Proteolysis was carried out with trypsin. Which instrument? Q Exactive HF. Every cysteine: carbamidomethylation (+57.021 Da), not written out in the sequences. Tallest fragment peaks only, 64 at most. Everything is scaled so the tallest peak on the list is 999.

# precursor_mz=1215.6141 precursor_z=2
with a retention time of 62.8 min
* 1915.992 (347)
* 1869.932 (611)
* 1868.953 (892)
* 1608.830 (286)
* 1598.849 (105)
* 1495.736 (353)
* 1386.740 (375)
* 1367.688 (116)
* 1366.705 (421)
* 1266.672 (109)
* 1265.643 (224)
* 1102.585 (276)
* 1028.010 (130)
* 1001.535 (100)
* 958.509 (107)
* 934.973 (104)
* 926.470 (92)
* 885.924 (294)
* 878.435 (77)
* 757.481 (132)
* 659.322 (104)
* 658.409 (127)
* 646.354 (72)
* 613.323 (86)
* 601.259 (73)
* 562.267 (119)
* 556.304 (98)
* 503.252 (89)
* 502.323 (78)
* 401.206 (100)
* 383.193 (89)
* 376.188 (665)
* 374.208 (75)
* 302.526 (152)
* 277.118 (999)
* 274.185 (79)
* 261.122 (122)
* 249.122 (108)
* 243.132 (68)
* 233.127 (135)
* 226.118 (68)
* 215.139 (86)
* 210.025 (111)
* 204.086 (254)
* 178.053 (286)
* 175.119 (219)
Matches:
#1 FEVWPYLETYTEDVGVELIK: secure, 99%
Mods: none
Chemical formula: C116H168N22O35
Calculated mass: 2429.2042 Da
Precursor mass error: +3.9 ppm
Matched intensity: 59%
Bonds covered: 13 of 19
Measured neutral mass: 2429.214 Da
Order not fixed by the main ion series: F1-E2, E12-D13, G15-V16, E17-K20
Fragment assignments: internal LE-CO 215.139 | internal PY-CO 233.127 | internal LE 243.132 | a2 249.122 | internal PY 261.122 | b2 277.118 | internal PYL 374.208 | b3 376.188 | y4 502.323 | b4 562.267 | y6 658.409 | b5 659.322 | y7 757.481 | y16-NH3^2+ 926.470 | y16^2+ 934.973 | y9 1001.535 | y17^2+ 1028.010 | y10 1102.585 | y11 1265.643 | y12 1366.705 | y13 1495.736 | y14 1608.830 | y16 1868.953